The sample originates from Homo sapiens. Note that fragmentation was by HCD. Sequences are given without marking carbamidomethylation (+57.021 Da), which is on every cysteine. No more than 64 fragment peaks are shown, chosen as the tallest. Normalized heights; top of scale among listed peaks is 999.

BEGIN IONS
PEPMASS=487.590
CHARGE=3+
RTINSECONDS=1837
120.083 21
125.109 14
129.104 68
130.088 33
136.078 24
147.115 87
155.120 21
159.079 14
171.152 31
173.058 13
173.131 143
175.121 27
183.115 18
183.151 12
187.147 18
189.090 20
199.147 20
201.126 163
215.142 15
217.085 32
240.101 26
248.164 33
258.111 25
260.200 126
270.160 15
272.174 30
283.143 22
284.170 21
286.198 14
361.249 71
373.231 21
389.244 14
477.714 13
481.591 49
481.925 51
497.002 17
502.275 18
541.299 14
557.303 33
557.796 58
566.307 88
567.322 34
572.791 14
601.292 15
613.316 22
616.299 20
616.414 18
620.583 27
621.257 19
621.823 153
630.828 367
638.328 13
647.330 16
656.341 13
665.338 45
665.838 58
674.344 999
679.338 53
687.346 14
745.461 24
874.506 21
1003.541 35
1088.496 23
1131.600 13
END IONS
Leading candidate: LSEQEEEKVELK
Probability correct: 99%
Could also be: none
Elemental formula: C62H105N15O25; Theoretical neutral mass: 1459.7406 Da; Intensity explained: 79%; Measured neutral mass: 1459.748 Da
Fragment annotation: 129.104 y(1)-18, 130.088 y(1)-17, 147.115 y(1), 173.131 a(2), 183.115 b(2)-18, 189.090 int(SE-28), 201.126 b(2), 217.085 int(SE), 240.101 int(EQ-18), 258.111 int(EQ), 260.200 y(2), 373.231 y(6)^2+, 389.244 y(3), 481.591 prec-18^3+, 481.925 prec-18^3+ isotope, 502.275 y(8)^2+, 557.303 y(9)-18^2+, 557.796 y(9)-17^2+, 566.307 y(9)^2+, 601.292 b(10)^2+, 616.414 y(5), 621.823 y(10)-18^2+, 630.828 y(10)^2+, 665.338 y(11)-18^2+, 665.838 y(11)-18^2+ isotope, 674.344 y(11)^2+, 745.461 y(6), 874.506 y(7), 1003.541 y(8), 1131.600 y(9)